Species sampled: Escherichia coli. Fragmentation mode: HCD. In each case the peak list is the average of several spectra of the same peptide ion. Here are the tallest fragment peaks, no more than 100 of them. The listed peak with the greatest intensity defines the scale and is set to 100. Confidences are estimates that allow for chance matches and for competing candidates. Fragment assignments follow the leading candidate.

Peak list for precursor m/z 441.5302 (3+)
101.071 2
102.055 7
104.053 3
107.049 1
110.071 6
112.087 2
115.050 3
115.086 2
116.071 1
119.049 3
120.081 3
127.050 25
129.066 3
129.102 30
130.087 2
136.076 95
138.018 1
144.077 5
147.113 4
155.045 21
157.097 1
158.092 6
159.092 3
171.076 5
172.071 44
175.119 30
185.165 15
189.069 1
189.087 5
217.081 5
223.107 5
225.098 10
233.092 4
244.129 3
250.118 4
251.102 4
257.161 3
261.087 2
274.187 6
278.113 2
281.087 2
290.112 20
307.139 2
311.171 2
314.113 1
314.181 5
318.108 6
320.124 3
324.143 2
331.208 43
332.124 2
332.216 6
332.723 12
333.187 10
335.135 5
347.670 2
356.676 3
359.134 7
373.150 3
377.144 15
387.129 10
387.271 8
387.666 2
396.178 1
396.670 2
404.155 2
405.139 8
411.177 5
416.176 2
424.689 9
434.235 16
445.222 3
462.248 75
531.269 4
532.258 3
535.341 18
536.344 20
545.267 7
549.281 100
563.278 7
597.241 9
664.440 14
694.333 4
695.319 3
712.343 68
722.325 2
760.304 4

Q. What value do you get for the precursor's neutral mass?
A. 1321.569 Da, the result of (m/z minus 1.00728) times 3.

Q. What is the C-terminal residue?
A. Arginine, symbol R.

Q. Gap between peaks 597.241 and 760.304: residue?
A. The spacing comes out at 163.063. That corresponds to tyrosine (Y), residue mass 163.063.

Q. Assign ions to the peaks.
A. immonium Y = 136.08; y1 = 175.12; y4 = 434.24; b2 = 225.10; y3 = 333.19; b5 = 597.24; y5-18 = 545.27; immonium E = 102.06; y5 = 563.28; y1-17 = 158.09; immonium H = 110.07; b3 = 411.18; b6 = 760.30; immonium W = 159.09; internal WEG = 373.15; immonium R-17 = 112.09

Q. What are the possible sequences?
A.
1. SHWEGYETGTR, confident, 99%

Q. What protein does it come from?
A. Allantoinase (allB, P77671), residues 68 to 78.